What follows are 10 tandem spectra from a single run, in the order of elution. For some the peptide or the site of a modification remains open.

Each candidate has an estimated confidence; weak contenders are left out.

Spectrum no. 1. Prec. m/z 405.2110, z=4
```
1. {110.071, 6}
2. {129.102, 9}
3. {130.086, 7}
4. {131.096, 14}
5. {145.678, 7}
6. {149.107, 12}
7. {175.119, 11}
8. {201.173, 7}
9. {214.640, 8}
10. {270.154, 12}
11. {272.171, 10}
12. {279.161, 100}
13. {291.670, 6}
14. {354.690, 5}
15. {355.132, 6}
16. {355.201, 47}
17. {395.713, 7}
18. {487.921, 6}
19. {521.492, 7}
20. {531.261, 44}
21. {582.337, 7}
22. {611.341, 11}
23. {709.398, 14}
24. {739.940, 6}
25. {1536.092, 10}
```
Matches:
1. [+42.0106]-IIIWNM[+15.9949]TMERPR: 35%
2. [+42.0106]-IIIWNMTM[+15.9949]ERPR: 15%
Too few site-determining ions to place the modification firmly.
Assignments under the best match: 279.161 = y4²⁺, 270.154 = y4-H2O²⁺, 175.119 = y1, 272.171 = y2, 214.640 = y3²⁺

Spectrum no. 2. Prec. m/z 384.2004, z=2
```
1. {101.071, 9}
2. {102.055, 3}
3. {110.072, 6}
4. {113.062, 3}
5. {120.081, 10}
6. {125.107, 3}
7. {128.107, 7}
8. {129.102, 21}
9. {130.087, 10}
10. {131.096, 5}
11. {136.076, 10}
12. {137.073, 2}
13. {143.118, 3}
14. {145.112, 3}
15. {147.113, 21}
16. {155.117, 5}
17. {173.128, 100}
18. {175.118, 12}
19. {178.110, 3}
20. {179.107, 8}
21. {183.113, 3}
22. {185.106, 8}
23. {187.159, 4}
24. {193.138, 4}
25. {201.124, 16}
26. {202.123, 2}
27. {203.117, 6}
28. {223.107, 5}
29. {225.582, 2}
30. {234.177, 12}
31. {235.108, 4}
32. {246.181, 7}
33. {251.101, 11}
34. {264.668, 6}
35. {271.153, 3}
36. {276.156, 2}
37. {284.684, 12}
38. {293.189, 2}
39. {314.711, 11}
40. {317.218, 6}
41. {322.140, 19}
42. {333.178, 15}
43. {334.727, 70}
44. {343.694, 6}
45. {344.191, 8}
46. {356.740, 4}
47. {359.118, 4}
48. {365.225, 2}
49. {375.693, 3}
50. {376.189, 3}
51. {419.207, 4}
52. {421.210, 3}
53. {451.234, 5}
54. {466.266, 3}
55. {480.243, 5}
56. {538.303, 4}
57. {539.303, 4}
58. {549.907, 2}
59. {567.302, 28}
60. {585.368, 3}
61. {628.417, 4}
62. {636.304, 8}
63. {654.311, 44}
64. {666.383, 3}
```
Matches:
1. LSSFGEK: 95%
Residues the ladder does not order: none
Assignments: 173.128 = a2, 654.311 = y6, 147.113 = y1, 129.102 = y1-H2O, 322.140 = internal-SSF, 201.124 = b2, 333.178 = y3, 130.087 = y1-NH3, 120.081 = immonium F, 636.304 = y6-H2O, 480.243 = y4, 375.693 = prec-NH3²⁺, 183.113 = b2-H2O, 102.055 = immonium E, 276.156 = y2

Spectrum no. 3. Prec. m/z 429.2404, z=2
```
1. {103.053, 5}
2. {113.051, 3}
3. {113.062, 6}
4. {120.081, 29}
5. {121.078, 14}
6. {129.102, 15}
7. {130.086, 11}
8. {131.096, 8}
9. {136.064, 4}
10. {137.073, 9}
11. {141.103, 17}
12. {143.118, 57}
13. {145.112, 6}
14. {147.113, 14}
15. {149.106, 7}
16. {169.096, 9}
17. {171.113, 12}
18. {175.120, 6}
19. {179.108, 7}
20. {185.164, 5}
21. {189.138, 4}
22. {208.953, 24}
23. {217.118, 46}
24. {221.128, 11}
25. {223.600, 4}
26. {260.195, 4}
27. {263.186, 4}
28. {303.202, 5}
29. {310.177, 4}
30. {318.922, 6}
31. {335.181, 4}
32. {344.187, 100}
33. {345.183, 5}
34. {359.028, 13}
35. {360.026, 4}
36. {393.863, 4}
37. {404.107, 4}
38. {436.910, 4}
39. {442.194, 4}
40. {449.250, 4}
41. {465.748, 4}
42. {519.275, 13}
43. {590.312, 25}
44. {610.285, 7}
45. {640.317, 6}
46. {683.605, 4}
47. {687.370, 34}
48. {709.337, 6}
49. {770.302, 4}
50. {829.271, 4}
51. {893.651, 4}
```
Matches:
1. GIPASEGVK: 90%
Source protein: Plastidal glycolate/glycerate translocator 1, chloroplastic (LOC112288579, A0A2K1L8E5); Organism: Physcomitrium patens; Residues the ladder does not order: G1-I2, S5-E6, G7-V8
Assignments: 344.187 = y7²⁺, 143.118 = a2, 687.370 = y7, 590.312 = y6, 141.103 = internal-PA-CO, 129.102 = y1-H2O, 147.113 = y1, 519.275 = y5, 171.113 = b2, 130.086 = y1-NH3, 169.096 = internal-PA, 303.202 = y3, 442.194 = internal-PASEG, 335.181 = y7-H2O²⁺

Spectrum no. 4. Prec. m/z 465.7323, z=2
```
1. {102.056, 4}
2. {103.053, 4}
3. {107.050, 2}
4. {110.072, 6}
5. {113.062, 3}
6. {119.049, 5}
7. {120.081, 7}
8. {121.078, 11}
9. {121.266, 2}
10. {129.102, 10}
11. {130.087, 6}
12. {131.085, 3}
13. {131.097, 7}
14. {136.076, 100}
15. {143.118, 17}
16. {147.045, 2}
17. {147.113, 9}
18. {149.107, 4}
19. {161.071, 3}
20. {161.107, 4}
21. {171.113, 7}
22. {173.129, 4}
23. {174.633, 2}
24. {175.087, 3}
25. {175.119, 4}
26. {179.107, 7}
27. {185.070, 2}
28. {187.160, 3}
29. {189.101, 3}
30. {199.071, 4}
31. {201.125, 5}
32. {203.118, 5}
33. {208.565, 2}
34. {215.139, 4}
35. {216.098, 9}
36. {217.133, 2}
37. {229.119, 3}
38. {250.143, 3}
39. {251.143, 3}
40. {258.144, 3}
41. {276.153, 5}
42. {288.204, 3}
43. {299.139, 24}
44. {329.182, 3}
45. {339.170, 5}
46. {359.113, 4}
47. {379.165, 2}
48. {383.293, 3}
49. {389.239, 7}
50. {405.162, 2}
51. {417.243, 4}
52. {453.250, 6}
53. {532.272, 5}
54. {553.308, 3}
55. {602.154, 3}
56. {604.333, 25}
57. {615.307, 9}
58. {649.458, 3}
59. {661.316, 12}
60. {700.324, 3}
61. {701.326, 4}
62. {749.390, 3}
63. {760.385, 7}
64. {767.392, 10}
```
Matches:
1. YYSQLEK: 85%
Residues the ladder does not order: S3-Q4
Assignments: 136.076 = immonium Y, 604.333 = y5, 299.139 = a2, 767.392 = y6, 129.102 = y1-H2O, 147.113 = y1, 216.098 = internal-SQ, 389.239 = y3, 130.087 = y1-NH3, 276.153 = y2, 102.056 = immonium E, 258.144 = y2-H2O, 329.182 = internal-SQL, 250.143 = y4-H2O²⁺, 749.390 = y6-H2O

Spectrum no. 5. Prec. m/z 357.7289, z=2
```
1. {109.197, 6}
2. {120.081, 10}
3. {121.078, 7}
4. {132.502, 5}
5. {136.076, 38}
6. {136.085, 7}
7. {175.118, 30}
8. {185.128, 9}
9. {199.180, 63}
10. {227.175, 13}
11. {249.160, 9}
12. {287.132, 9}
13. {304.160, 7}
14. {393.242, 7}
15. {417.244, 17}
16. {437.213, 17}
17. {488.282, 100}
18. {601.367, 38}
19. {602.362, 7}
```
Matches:
1. LIAVNGK: 75%
Assignments: 488.282 = y5, 199.180 = a2, 601.367 = y6, 417.244 = y4, 227.175 = b2, 185.128 = internal-IA

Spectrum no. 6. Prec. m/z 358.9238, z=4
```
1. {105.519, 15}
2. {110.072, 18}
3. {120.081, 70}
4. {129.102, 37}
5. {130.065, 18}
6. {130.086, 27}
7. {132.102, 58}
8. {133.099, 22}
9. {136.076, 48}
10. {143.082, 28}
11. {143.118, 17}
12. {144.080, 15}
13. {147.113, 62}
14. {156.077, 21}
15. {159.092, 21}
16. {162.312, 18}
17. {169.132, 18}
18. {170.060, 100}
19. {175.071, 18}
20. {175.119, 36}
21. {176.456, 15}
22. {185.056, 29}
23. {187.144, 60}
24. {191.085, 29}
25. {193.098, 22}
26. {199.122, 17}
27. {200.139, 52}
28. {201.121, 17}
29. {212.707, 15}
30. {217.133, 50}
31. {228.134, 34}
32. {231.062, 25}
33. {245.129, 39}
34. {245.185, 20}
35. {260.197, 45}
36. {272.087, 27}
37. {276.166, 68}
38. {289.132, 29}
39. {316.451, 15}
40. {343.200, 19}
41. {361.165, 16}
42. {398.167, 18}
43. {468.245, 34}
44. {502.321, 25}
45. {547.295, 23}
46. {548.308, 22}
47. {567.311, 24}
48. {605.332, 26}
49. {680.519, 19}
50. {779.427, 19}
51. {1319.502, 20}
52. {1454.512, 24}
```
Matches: none found

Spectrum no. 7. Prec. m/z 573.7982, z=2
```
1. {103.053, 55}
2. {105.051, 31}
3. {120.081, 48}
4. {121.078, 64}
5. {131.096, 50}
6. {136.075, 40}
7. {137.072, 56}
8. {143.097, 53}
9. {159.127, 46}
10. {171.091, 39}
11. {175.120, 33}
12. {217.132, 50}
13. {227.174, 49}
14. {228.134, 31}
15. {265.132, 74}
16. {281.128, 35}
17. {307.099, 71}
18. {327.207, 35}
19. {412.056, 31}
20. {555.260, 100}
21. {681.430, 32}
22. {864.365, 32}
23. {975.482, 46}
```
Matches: none found

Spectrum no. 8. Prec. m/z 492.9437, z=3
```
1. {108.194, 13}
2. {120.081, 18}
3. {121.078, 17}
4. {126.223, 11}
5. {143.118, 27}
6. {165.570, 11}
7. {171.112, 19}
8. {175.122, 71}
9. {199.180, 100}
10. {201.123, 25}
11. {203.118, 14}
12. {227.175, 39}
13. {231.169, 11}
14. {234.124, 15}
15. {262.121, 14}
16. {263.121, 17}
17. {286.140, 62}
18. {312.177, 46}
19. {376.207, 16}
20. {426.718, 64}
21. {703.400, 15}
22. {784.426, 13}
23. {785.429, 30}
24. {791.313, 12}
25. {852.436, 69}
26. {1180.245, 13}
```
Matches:
1. LLAVDIPTAGVDHR: 80%
Assignments: 199.180 = a2, 175.122 = y1, 852.436 = y8, 426.718 = y8²⁺, 286.140 = internal-AVD, 312.177 = y2, 227.175 = b2, 143.118 = internal-AV-CO, 171.112 = internal-AV

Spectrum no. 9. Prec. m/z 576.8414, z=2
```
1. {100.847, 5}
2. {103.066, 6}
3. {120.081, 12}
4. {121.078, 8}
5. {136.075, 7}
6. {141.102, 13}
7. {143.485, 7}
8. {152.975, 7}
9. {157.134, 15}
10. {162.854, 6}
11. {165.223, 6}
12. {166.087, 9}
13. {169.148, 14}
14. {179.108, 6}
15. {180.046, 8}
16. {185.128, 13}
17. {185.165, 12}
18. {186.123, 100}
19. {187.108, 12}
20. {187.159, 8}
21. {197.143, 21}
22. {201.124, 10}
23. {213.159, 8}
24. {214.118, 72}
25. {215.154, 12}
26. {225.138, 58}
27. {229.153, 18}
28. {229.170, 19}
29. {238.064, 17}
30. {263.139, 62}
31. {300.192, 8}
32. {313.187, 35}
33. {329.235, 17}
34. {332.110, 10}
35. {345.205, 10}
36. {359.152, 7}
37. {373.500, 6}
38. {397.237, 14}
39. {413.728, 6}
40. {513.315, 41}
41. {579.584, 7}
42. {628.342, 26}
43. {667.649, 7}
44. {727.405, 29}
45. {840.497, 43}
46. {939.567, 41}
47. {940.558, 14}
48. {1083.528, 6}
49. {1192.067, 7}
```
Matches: unknown

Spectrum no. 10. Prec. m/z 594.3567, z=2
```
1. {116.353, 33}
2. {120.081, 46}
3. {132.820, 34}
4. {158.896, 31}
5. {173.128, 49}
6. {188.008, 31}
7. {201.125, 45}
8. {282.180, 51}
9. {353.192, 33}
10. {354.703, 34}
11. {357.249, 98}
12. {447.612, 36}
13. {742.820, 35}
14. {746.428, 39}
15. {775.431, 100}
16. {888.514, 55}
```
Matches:
1. VTVIGFVDPLK: 90%
Source protein: HMA domain-containing protein (LOC112277510, A0A2K1IEJ7); Organism: Physcomitrium patens; Residues the ladder does not order: V1-T2, G5-D8, P9-K11
Assignments: 775.431 = y7, 357.249 = y3, 888.514 = y8, 282.180 = b3-H2O, 173.128 = a2, 120.081 = immonium F, 201.125 = b2

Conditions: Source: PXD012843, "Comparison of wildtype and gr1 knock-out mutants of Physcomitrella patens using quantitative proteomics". Derived from Physcomitrium patens. The study asks how loss of the plastid/mitochondrial glutathione reductase GR1 affects the moss proteome and redox balance. Wild-type background (redox sensor line) and gr1 knockout protonema were metabolically labelled with 15N and mixed, under low light or after 1 h of high light, with one label swap per light condition. Experimental condition: material: protonema; treatment: low light; mixed genotypes: wild type background (plastid roGFP2 sensor line) and gr1 knockout. Digestion protease: trypsin. Note that the data were acquired on Q Exactive with HCD fragmentation.